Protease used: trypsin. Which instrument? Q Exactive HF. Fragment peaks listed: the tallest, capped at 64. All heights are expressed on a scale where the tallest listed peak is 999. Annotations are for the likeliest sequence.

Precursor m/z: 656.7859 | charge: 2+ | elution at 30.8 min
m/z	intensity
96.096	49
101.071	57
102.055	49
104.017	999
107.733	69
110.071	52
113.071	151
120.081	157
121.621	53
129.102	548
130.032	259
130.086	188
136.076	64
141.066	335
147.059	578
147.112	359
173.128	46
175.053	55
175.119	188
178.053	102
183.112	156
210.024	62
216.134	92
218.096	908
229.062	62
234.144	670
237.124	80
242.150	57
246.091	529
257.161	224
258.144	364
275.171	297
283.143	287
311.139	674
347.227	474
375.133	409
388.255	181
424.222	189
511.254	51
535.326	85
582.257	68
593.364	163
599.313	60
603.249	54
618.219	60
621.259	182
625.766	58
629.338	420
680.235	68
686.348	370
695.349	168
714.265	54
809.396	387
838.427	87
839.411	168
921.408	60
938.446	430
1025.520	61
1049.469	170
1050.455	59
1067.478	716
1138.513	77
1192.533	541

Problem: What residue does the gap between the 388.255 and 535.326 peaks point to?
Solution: The distance between the peaks is 147.071, which fits the residue mass of phenylalanine (F), 147.068.

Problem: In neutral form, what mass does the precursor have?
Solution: From (m/z − 1.00728) × 2 we get 1311.557 Da.

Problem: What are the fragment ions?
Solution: 218.10 a2, 1067.48 y8, 147.06 a1, 129.10 y1-H2O, 246.09 b2, 938.45 y7, 375.13 b3, 809.40 y6, 258.14 y2-NH3, 147.11 y1, 275.17 y2, 257.16 y2-H2O, 130.09 y1-NH3, 388.26 y3, 1049.47 y8-H2O, 695.35 y5, 120.08 imm F, 535.33 y4, 1138.51 y9, 618.22 b5, 921.41 y7-NH3, 1050.46 y8-NH3, 101.07 imm Q, 242.15 internal-IQ, 102.06 imm E

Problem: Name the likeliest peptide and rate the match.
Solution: C(pam)AEENC(cam)FIQK (strong)

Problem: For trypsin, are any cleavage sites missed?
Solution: No missed cleavages.